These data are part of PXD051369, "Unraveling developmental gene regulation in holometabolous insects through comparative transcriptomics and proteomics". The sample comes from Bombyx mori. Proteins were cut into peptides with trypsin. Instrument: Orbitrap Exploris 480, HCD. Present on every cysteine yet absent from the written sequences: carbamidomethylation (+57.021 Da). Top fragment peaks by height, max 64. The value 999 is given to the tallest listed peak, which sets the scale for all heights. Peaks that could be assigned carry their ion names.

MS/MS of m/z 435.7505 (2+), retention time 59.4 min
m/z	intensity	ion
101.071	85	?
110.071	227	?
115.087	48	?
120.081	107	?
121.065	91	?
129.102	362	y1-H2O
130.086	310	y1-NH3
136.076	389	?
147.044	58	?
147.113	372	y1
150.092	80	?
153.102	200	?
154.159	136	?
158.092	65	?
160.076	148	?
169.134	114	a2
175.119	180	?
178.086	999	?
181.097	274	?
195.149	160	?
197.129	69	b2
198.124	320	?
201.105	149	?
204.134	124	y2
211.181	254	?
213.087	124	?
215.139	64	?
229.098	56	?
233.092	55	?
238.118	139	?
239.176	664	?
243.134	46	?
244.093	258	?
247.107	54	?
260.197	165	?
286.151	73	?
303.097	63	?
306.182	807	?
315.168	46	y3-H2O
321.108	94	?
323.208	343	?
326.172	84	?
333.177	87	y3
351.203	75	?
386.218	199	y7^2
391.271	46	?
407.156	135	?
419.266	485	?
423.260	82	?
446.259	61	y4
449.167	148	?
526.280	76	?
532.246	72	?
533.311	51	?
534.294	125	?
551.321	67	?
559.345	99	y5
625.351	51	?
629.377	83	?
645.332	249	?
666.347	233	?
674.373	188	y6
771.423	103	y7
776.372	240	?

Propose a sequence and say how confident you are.
VPDLIEGK
Probability: 99%
Other contenders: n/a

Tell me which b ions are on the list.
b2.

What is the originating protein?
Hemolin (A0A8R2M820), residues 5007 to 5014.

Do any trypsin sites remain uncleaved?
No site was missed.

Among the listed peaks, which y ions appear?
y1, y2, y3, y4, y5, y6 and y7.